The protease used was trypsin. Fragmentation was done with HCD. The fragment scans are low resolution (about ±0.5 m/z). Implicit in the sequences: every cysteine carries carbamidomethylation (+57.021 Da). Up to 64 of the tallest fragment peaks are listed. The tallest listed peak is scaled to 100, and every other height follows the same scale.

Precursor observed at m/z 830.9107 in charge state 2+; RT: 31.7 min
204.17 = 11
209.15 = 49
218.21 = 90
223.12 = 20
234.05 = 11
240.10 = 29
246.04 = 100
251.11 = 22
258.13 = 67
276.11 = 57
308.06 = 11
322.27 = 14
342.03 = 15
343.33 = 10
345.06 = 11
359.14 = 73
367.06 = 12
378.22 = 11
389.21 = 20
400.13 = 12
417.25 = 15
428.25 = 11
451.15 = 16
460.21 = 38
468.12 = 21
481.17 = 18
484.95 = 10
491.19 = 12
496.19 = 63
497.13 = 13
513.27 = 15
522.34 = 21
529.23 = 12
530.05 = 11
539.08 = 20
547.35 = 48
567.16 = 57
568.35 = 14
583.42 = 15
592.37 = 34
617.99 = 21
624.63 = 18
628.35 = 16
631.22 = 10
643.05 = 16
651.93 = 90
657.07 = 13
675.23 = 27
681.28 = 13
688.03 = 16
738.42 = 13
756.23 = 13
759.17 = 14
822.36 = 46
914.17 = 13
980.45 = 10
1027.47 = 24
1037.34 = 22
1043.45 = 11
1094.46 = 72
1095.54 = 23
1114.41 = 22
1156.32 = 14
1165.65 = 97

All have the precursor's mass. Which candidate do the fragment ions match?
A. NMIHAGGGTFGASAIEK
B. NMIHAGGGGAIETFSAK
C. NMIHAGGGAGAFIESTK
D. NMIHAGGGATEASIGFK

The peptide is NMIHAGGGTFGASAIEK (A). For the b and y ions, the match counts are 24 for A, 16 for B, 15 for C and 15 for D.

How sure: 0.99
Matched peaks: b2 246.04, y2 276.11, b3-NH3 342.03, b3 359.14, y3 389.21, y4 460.21, a4 468.12, b4 496.19, b4 iso1 497.13, b11++ 522.34, y5-H2O 529.23, y5 547.35, b5 567.16, b5 iso1 568.35, y13++ 583.42, y14++ 651.93, y7 675.23, b7 681.28, b8 738.42, y8 822.36, y10 980.45, y11 1037.34, b11 1043.45, y12 1094.46, y12 iso1 1095.54, b12 1114.41, y13 1165.65